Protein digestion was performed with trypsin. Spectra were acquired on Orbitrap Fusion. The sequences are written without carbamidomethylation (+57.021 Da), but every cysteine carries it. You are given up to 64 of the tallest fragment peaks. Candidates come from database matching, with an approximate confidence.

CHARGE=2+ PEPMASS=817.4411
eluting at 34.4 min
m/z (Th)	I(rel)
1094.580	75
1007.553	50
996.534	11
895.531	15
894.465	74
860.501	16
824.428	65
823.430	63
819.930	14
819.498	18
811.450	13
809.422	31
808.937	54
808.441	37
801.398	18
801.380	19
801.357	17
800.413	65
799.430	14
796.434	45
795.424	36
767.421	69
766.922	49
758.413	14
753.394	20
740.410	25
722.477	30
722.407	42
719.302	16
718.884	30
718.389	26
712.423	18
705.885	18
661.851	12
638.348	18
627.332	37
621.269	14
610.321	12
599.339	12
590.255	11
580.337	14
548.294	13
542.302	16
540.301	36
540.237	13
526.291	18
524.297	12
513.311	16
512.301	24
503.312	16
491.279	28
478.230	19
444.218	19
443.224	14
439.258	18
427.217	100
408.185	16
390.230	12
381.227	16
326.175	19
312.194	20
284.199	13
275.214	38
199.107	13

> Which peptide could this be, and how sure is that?
TPIDLSIAGGAFTDKK
Confidence: 0.99

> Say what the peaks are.
390.230 y3, 491.279 y4, 638.348 y5, 823.430 y8, 894.465 y9, 1007.553 y10, 1094.580 y11, 661.851 y13++, 718.389 y14++, 766.922 y15++, 199.107 b2, 312.194 b3, 427.217 b4, 540.301 b5, 627.332 b6, 740.410 b7, 811.450 b8, 996.534 b11, 758.413 y15-NH3++, 722.407 b7-H2O, 284.199 a3, 599.339 a6, 712.423 a7, 808.441 precursor-H2O++, 808.937 precursor-NH3++, 718.884 y14++ iso1, 767.421 y15++ iso1, 824.428 y8 iso1

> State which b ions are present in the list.
b2, b3, b4, b5, b6, b7, b8 and b11.

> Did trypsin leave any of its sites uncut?
The count is 1, after K15.